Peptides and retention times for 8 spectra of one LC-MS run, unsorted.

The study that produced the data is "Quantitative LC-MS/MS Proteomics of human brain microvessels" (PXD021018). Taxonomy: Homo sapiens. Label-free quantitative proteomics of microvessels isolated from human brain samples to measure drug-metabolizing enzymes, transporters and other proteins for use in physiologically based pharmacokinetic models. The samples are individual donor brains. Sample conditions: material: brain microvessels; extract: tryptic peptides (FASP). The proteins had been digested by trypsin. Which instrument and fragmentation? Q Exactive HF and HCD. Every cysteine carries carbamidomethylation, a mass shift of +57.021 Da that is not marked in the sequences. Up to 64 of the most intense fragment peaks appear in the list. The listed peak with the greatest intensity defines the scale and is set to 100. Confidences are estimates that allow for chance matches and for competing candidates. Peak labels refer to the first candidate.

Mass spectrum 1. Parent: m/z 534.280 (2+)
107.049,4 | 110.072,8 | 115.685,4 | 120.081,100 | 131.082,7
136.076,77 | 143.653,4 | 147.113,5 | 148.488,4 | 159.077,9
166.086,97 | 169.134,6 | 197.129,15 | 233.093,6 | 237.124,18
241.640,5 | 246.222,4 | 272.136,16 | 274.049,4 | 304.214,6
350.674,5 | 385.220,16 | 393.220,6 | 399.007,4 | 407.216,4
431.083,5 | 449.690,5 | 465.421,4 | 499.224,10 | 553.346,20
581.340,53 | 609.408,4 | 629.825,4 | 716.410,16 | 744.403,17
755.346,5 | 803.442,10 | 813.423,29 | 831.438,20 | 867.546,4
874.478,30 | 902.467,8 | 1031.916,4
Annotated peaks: {"y1": 166.09, "y2": 237.12, "b2": 272.14, "b3": 385.22, "b4++": 241.64, "b5": 581.34, "b6": 744.40, "b7": 831.44, "b8": 902.47, "b7-H2O": 813.42, "b7-H2O++": 407.22, "a5": 553.35, "a6": 716.41, "a7": 803.44, "a8": 874.48, "SA-CO internal": 131.08, "SA internal": 159.08, "PV-CO internal": 169.13, "PV internal": 197.13, "immonium F": 120.08, "immonium Y": 136.08}
ID: DRIPVYSAF, probability 99%
Retention time: 97.7 min

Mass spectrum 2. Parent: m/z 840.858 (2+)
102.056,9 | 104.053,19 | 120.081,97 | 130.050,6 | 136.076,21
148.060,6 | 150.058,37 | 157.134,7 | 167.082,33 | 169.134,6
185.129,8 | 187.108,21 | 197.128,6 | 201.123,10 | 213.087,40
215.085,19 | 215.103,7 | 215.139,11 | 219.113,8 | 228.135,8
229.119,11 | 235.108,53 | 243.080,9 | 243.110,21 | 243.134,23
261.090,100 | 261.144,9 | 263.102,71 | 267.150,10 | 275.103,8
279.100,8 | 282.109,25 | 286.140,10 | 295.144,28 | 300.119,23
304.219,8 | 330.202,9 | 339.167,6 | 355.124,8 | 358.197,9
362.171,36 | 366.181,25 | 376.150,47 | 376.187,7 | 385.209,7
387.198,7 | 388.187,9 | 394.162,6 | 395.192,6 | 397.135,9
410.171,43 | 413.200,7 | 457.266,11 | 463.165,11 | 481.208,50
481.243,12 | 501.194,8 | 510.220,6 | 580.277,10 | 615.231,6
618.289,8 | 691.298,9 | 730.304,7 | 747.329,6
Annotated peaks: {"y1": 150.06, "y2": 279.10, "y6": 691.30, "b2": 263.10, "b3": 376.19, "b5": 618.29, "b6": 747.33, "y2-H2O": 261.09, "b6-NH3": 730.30, "a2": 235.11, "PDS-H2O internal": 282.11, "PDS internal": 300.12, "PDSI internal": 413.20, "immonium E": 102.06, "immonium M": 104.05, "immonium F": 120.08}
ID: DFLNQEGADPDSIEM, probability 99%
Retention time: 152.3 min

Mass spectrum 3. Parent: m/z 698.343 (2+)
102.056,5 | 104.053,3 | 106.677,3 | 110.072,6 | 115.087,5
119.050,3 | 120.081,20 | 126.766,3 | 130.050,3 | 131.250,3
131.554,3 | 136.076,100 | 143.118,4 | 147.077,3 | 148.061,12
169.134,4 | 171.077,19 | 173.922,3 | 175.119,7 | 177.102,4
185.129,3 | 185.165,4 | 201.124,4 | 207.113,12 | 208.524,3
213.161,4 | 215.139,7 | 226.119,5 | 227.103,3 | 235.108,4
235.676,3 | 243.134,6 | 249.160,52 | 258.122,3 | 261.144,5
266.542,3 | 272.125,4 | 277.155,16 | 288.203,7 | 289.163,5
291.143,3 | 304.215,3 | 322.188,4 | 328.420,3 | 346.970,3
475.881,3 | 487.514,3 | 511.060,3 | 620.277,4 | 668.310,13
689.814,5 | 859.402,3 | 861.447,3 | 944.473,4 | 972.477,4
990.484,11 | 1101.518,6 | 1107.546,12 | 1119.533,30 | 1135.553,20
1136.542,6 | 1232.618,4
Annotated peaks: {"y1": 148.06, "y2": 261.14, "y7": 861.45, "y8": 990.48, "y9": 1119.53, "y10": 1232.62, "b2": 277.16, "b9": 1135.55, "y1-H2O": 130.05, "y2-H2O": 243.13, "y8-H2O": 972.48, "y9-H2O": 1101.52, "a2": 249.16, "a9": 1107.55, "AI internal": 185.13, "immonium E": 102.06, "immonium F": 120.08, "immonium Y": 136.08}
ID: YLEEERPFAIE, probability 99%
Retention time: 97.0 min

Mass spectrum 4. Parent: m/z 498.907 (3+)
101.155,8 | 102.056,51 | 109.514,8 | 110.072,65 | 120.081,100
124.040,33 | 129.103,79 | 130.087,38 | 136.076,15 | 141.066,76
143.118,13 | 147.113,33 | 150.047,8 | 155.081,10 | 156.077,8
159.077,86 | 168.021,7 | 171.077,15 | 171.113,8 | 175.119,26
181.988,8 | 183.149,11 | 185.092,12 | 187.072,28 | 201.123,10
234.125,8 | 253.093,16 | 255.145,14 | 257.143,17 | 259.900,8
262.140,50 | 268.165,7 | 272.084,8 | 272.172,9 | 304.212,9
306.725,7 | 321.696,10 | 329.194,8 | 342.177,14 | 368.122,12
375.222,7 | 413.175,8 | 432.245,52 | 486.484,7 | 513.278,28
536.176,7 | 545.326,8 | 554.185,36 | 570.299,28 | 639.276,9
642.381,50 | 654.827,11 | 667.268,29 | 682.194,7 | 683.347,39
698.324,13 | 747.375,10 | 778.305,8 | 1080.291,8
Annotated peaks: {"y1": 147.11, "y2": 262.14, "y3": 375.22, "y4": 432.25, "y5": 545.33, "y6": 642.38, "y6++": 321.70, "y12++": 654.83, "b2": 187.07, "y1-H2O": 129.10, "y1-NH3": 130.09, "a2": 159.08, "PIG internal": 268.17, "DHD internal": 368.12, "immonium E": 102.06, "immonium H": 110.07}
ID: GEGEDHDIPIGIDK, probability 99%
Retention time: 42.5 min

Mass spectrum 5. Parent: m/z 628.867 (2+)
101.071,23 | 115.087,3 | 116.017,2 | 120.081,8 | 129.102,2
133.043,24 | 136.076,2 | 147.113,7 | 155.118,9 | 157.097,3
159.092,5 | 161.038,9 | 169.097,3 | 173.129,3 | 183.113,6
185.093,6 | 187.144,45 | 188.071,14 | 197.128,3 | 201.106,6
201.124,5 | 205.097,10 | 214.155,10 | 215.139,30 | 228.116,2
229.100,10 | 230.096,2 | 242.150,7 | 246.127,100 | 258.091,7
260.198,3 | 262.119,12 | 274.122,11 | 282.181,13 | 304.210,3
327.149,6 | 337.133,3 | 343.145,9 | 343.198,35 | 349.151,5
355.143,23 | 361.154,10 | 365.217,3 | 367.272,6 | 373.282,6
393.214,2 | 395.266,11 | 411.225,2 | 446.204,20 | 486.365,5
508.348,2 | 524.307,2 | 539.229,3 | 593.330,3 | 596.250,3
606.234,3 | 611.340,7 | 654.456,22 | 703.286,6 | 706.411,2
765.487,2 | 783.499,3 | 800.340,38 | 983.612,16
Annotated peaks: {"y1": 147.11, "y2": 260.20, "y3": 373.28, "y4": 486.37, "y6": 654.46, "y7": 783.50, "y9": 983.61, "b2": 274.12, "b3": 361.15, "y1-H2O": 129.10, "y7-H2O": 765.49, "b3-H2O": 343.15, "a1": 133.04, "a2": 246.13, "PAL internal": 282.18, "PALL internal": 395.27, "LEPA internal": 411.23, "PALLL internal": 508.35}
ID: CISLEPALLLK, probability 99%
Retention time: 140.2 min

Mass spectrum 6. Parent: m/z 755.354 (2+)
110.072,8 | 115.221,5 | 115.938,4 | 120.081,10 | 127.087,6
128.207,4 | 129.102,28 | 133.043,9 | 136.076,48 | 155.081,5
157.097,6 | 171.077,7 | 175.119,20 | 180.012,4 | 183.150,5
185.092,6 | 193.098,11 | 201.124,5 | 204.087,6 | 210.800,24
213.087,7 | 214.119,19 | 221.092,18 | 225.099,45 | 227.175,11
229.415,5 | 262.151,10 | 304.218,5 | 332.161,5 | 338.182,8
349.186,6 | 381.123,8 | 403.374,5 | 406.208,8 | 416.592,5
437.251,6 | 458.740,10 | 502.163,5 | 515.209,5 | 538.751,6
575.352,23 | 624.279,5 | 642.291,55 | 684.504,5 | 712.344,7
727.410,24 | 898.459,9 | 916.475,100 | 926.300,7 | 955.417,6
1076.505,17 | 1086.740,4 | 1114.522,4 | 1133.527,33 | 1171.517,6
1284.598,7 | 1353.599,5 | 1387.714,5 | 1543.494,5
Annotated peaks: {"y1": 175.12, "y2": 262.15, "y5": 575.35, "y8": 916.48, "y8++": 458.74, "y9": 1076.51, "y9++": 538.75, "y10": 1133.53, "b2": 157.10, "b3": 214.12, "y8-H2O": 898.46, "a2": 129.10, "GY-CO internal": 193.10, "SL internal": 201.12, "GY internal": 221.09, "LI internal": 227.18, "YGC internal": 381.12, "CPED internal": 502.16, "immonium C(cam)": 133.04, "immonium Y": 136.08}
ID: GVGYGCPEDSLISR, probability 99%
Retention time: 69.5 min

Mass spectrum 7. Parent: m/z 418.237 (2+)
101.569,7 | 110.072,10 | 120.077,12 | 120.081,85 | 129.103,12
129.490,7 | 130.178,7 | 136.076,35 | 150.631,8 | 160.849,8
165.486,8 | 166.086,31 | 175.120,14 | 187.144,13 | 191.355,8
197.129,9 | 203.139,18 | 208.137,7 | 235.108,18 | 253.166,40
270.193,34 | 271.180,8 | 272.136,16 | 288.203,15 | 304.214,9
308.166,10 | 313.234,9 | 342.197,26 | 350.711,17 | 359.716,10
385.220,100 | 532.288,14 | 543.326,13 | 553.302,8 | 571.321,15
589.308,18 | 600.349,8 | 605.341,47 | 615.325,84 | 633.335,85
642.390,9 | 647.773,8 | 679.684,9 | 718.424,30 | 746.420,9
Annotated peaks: {"y2": 203.14, "b2": 270.19, "b3": 385.22, "b4": 532.29, "b5": 633.34, "b6": 746.42, "b2-NH3": 253.17, "b5-H2O": 615.33, "b5-H2O++": 308.17, "a5": 605.34, "a6": 718.42, "RD internal": 272.14, "immonium F": 120.08}
ID: LRDFTLA, probability 95%
Retention time: 62.7 min

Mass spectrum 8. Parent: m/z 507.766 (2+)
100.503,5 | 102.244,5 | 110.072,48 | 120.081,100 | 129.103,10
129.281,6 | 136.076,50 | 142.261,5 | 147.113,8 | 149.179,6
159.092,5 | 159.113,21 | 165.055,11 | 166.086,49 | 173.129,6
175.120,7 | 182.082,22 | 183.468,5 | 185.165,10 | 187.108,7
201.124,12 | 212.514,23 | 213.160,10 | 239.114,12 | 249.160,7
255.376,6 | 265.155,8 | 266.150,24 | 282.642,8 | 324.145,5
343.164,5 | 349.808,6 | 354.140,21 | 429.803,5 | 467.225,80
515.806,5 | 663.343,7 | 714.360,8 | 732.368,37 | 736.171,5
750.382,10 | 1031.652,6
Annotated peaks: {"y1": 166.09, "y2": 265.16, "b2": 239.11, "b3": 354.14, "b4": 467.23, "b5++": 282.64, "b6": 663.34, "b7": 750.38, "b7-H2O": 732.37, "VS-CO internal": 159.11, "VS internal": 187.11, "immonium H": 110.07, "immonium F": 120.08}
ID: HTDLPVSVF, probability 99%
Retention time: 101.2 min